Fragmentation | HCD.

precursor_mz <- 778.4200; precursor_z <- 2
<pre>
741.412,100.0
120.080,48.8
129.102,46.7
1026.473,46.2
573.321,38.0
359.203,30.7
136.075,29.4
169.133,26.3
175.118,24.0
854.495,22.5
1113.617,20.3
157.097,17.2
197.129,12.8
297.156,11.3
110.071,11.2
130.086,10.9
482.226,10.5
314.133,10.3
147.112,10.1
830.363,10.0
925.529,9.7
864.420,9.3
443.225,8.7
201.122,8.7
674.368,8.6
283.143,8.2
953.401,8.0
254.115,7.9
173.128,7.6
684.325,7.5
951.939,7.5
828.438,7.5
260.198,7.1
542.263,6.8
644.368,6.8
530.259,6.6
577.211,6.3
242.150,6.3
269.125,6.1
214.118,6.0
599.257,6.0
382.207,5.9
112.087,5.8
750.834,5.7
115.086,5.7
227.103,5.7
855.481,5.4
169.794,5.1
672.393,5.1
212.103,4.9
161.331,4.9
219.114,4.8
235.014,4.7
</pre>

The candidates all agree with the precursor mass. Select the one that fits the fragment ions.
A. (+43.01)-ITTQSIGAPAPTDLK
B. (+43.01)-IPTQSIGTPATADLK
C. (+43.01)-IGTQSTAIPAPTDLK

C fits best.

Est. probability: 99%
Assignments: 741.41 y7, 129.10 a1, 573.32 y5, 854.50 y8, 1113.62 y11, 157.10 b1, 297.16 b3-H2O, 130.09 y1-NH3, 482.23 int(PAPTD), 314.13 int(PTD), 147.11 y1, 925.53 y9, 443.23 b4, 684.33 b7-H2O, 260.20 y2, 644.37 y6, 530.26 b5, 214.12 b2